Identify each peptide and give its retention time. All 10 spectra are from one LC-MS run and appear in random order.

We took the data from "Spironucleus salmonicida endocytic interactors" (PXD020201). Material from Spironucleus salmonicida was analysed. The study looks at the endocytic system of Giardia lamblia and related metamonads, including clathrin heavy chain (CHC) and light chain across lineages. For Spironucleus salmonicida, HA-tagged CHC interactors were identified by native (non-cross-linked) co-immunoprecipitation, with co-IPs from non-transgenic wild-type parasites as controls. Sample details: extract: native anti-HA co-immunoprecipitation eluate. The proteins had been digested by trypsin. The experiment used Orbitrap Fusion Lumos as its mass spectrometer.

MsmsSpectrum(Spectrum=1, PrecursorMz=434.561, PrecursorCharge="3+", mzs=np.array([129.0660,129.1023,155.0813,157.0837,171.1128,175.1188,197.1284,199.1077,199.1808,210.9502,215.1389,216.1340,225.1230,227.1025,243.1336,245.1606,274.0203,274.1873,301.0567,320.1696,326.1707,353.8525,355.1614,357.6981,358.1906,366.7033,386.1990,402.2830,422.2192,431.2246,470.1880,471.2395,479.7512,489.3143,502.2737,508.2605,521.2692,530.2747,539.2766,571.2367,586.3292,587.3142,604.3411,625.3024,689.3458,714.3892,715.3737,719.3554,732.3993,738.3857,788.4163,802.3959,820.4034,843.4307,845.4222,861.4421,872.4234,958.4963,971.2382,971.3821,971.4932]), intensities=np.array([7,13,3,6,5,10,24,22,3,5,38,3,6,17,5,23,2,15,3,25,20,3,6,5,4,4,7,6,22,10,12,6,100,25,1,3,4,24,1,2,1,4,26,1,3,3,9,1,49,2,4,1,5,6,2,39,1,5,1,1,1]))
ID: EITPEQDSKVR (99%)
Assigned peaks: 479.7512 [y8(2+)], 732.3993 [y6], 861.4421 [y7], 215.1389 [a2], 604.3411 [y5], 320.1696 [y8(3+)], 489.3143 [y4], 530.2747 [y9(2+)], 245.1606 [y4(2+)], 199.1077 [int TP], 422.2192 [y7-H2O(2+)], 326.1707 [b3-H2O], 227.1025 [int PE], 274.1873 [y2], 470.1880 [int PEQD], 175.1188 [y1], 431.2246 [y7(2+)], 715.3737 [y6-NH3], 355.1614 [int PEQ], 225.1230 [b2-H2O], 402.2830 [y3], 471.2395 [y8-NH3(2+)], 843.4307 [y7-H2O], 171.1128 [int TP-CO], 357.6981 [y6-H2O(2+)], 958.4963 [y8], 243.1336 [b2], 358.1906 [y6-NH3(2+)], 366.7033 [y6(2+)], 521.2692 [y9-H2O(2+)], 587.3142 [y5-NH3], 216.1340 [int SK], 353.8525 [y9(3+)], 714.3892 [y6-H2O], 586.3292 [y5-H2O]
Elution time: 14.7 minutes

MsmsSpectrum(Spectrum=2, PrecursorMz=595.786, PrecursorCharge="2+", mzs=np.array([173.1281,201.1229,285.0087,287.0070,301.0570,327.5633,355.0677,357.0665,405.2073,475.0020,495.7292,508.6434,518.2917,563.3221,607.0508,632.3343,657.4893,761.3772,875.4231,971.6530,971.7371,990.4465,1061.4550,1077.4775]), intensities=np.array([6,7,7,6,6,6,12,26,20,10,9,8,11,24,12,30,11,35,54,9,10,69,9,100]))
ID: ISDNENITER (99%)
Assigned peaks: 1077.4775 [y9], 990.4465 [y8], 875.4231 [y7], 761.3772 [y6], 632.3343 [y5], 405.2073 [y3], 518.2917 [y4], 495.7292 [y8(2+)], 201.1229 [b2], 173.1281 [a2]
Elution time: 16.0 minutes

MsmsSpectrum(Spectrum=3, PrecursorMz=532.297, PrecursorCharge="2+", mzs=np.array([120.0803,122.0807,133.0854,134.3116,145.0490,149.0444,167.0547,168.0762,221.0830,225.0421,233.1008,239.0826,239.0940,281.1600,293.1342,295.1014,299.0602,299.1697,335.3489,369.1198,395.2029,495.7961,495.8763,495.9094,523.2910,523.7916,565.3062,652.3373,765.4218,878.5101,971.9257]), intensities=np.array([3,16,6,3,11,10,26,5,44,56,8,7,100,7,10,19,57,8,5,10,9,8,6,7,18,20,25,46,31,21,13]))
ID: QGLLSGIYGR (99%)
Assigned peaks: 652.3373 [y6], 765.4218 [y7], 565.3062 [y5], 878.5101 [y8], 523.7916 [prec-H2O(2+) iso1], 523.2910 [prec-H2O(2+)], 395.2029 [y3], 299.1697 [b3], 281.1600 [b3-H2O], 168.0762 [b2-H2O]
Elution time: 27.5 minutes

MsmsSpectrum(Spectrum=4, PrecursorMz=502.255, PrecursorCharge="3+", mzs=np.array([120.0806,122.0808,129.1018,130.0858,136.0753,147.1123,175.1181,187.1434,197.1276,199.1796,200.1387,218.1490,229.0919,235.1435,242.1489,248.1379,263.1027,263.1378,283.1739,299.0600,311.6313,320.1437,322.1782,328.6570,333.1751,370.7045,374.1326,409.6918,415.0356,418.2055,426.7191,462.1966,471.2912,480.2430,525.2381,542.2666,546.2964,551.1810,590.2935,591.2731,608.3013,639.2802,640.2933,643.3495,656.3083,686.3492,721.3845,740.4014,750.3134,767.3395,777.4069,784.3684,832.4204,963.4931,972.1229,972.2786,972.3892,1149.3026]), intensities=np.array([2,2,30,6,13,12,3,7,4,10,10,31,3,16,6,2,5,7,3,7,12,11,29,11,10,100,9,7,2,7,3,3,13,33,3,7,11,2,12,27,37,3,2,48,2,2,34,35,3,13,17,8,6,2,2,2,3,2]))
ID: AKNNNNQLQFDAK (99%)
Assigned peaks: 608.3013 [y5], 721.3845 [y6], 480.2430 [y4], 218.1490 [y2], 129.1018 [y1-H2O], 591.2731 [y5-NH3], 767.3395 [b7-NH3], 590.2935 [y5-H2O], 147.1123 [y1], 320.1437 [b6-NH3(2+)], 328.6570 [b6(2+)], 333.1751 [y3], 200.1387 [b2], 784.3684 [b7], 542.2666 [b5], 832.4204 [y7-NH3], 130.0858 [y1-NH3], 639.2802 [b6-NH3], 462.1966 [int QFDA], 525.2381 [b5-NH3], 656.3083 [b6], 120.0806 [immonium F], 963.4931 [y8]
Elution time: 17.6 minutes

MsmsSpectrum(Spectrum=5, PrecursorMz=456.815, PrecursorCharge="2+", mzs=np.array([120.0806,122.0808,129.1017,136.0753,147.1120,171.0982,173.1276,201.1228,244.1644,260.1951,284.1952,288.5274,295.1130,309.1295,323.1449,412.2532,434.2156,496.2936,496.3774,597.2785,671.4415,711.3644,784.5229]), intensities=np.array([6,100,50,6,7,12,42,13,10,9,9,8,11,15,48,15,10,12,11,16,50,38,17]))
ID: KLGIIQLK (99%)
Assigned peaks: 671.4415 [y6], 129.1017 [y1-H2O], 784.5229 [y7], 260.1951 [y2], 147.1120 [y1]
Elution time: 24.6 minutes

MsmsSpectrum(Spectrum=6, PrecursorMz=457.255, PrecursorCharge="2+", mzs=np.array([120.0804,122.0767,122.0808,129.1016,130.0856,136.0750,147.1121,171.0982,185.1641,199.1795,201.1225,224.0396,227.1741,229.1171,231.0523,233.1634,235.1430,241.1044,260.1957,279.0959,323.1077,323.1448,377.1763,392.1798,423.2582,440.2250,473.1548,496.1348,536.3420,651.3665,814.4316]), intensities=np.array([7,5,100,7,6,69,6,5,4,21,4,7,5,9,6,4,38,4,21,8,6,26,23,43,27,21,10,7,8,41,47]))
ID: VYDIYLK (99%)
Assigned peaks: 136.0750 [immonium Y], 814.4316 [y6], 392.1798 [int YDI], 651.3665 [y5], 235.1430 [a2], 423.2582 [y3], 260.1957 [y2], 229.1171 [int DI], 536.3420 [y4], 279.0959 [int YD], 129.1016 [y1-H2O], 147.1121 [y1], 130.0856 [y1-NH3], 201.1225 [int DI-CO]
Elution time: 25.0 minutes

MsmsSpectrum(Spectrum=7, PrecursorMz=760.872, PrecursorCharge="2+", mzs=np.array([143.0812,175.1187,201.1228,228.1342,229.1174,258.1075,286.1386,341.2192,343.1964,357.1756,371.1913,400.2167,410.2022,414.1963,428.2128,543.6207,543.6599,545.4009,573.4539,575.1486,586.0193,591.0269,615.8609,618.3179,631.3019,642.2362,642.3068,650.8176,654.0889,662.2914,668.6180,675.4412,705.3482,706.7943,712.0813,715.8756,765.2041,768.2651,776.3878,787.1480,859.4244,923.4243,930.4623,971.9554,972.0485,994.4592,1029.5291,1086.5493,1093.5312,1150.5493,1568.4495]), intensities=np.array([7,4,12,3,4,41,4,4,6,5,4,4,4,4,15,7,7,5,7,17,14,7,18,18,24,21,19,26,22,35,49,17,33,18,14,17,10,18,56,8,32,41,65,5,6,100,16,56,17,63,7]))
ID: AADIGVAM[Oxidation]ASGSEVAR (99%)
Assigned peaks: 994.4592 [y10], 930.4623 [y10-CH4SO], 1150.5493 [y12], 776.3878 [y8], 1086.5493 [y12-CH4SO], 923.4243 [y9], 258.1075 [b3], 705.3482 [y7], 859.4244 [y9-CH4SO], 618.3179 [y6], 1093.5312 [y11], 1029.5291 [y11-CH4SO], 428.2128 [b5], 143.0812 [b2], 343.1964 [a4], 357.1756 [int ADIG], 175.1187 [y1], 286.1386 [int DIG], 341.2192 [int IGVA], 400.2167 [a5], 410.2022 [b5-H2O], 371.1913 [b4], 228.1342 [int GVA]
Elution time: 19.5 minutes

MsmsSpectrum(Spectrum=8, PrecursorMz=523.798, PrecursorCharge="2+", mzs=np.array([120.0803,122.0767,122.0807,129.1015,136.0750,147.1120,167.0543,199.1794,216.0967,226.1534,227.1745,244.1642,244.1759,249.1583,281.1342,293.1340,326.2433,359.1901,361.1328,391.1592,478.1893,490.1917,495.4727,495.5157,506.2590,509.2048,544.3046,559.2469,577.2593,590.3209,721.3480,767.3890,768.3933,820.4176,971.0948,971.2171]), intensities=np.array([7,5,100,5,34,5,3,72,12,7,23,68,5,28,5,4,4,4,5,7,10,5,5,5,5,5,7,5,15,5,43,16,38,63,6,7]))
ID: LIVSQFDPK (99%)
Assigned peaks: 199.1794 [a2], 244.1642 [y2], 820.4176 [y7], 721.3480 [y6], 227.1745 [b2], 216.0967 [int SQ], 478.1893 [int SQFD], 226.1534 [y2-H2O], 120.0803 [immonium F], 391.1592 [int QFD], 147.1120 [y1], 506.2590 [y4], 129.1015 [y1-H2O], 326.2433 [b3], 359.1901 [y3]
Elution time: 25.2 minutes

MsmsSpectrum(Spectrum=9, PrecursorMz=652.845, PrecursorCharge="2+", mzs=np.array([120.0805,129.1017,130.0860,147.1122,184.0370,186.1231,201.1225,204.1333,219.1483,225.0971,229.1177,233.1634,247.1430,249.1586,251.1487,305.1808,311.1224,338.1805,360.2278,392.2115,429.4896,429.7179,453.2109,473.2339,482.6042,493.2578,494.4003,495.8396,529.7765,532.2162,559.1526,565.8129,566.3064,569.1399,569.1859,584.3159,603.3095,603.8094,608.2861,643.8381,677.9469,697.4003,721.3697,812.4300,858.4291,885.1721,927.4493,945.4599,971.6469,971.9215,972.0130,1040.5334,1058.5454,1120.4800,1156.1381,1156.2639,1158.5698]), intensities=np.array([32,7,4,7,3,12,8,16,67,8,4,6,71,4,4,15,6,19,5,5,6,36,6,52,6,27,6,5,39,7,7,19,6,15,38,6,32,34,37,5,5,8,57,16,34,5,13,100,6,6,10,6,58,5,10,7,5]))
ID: VFISHLDTSTGK (99%)
Assigned peaks: 945.4599 [y9], 247.1430 [b2], 219.1483 [a2], 1058.5454 [y10], 721.3697 [y7], 473.2339 [y9(2+)], 529.7765 [y10(2+)], 608.2861 [y6], 429.7179 [y8(2+)], 603.8094 [y11(2+) iso1], 858.4291 [y8], 603.3095 [y11(2+)], 120.0805 [immonium F], 493.2578 [y5], 338.1805 [int ISH], 204.1333 [y2], 812.4300 [b7], 305.1808 [y3], 927.4493 [y9-H2O], 186.1231 [y2-H2O], 201.1225 [int IS], 697.4003 [b6], 225.0971 [int SH], 129.1017 [y1-H2O], 147.1122 [y1], 566.3064 [b5-H2O], 453.2109 [int SHLD], 1040.5334 [y10-H2O], 584.3159 [b5], 643.8381 [prec-H2O(2+)], 1158.5698 [b11], 392.2115 [y4], 360.2278 [b3], 229.1177 [int LD], 130.0860 [y1-NH3], 251.1487 [int HL]
Elution time: 21.0 minutes

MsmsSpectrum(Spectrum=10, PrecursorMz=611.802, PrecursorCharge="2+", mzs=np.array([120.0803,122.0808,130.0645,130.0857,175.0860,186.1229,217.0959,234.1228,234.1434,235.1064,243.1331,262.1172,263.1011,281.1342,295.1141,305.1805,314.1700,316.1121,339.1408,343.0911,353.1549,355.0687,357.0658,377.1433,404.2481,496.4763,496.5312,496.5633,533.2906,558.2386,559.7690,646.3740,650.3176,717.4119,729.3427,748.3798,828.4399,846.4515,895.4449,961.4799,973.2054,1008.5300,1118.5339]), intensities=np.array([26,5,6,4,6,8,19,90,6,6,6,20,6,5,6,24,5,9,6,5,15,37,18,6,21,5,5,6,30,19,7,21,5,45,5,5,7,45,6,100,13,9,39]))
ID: NFDEALEVASK (99%)
Assigned peaks: 961.4799 [y9], 234.1228 [a2], 846.4515 [y8], 717.4119 [y7], 533.2906 [y5], 120.0803 [immonium F], 305.1805 [y3], 646.3740 [y6], 404.2481 [y4], 262.1172 [b2], 316.1121 [int DEA], 828.4399 [y8-H2O], 263.1011 [int FD], 235.1064 [int FD-CO], 243.1331 [int LE], 234.1434 [y2], 377.1433 [b3], 314.1700 [int EAL], 130.0857 [y1-NH3]
Elution time: 24.6 minutes